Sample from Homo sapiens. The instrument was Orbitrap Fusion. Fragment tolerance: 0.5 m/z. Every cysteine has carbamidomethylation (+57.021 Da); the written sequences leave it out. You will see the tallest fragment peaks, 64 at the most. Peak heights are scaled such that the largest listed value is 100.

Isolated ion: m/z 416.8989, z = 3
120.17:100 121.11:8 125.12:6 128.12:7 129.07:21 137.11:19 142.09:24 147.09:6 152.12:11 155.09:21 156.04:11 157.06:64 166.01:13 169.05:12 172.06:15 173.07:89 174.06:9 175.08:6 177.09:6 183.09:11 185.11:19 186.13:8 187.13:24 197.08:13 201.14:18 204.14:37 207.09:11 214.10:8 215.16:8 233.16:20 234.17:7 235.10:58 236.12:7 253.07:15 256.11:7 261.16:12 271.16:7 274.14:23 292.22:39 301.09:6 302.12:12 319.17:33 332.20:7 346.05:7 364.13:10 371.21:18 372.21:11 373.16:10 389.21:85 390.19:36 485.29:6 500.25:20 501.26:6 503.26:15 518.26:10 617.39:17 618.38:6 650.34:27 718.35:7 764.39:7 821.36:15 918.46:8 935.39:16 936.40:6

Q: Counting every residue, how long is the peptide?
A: Length: 11 residues.

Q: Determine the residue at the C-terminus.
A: Lysine, i.e. K.

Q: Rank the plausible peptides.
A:
1) LTVNGFVEPHK(+8.01) - high, 99%

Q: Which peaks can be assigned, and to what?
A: 155.09: y1 +K(+8.01), 292.22: y2 +H, 389.21: y3 +P, 518.26: y4 +E, 617.39: y5 +V, 764.39: y6 +F, 821.36: y7 +G, 935.39: y8 +N, 215.16: b2 +LT, 485.29: b5 +VNG, 137.11: y1-H2O, 274.14: y2-H2O, 371.21: y3-H2O, 500.25: y4-H2O, 197.08: b2-H2O, 187.13: a2, 120.17: immonium F, 618.38: y5+i, 936.40: y8+i

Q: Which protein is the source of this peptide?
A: Importin-11 (IPO11, Q9UI26), residues 221 to 231.

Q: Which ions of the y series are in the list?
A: y1, y2, y3, y4, y5, y6, y7 and y8.

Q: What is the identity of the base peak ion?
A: That peak, m/z 120.17, is immonium F: the immonium ion of phenylalanine.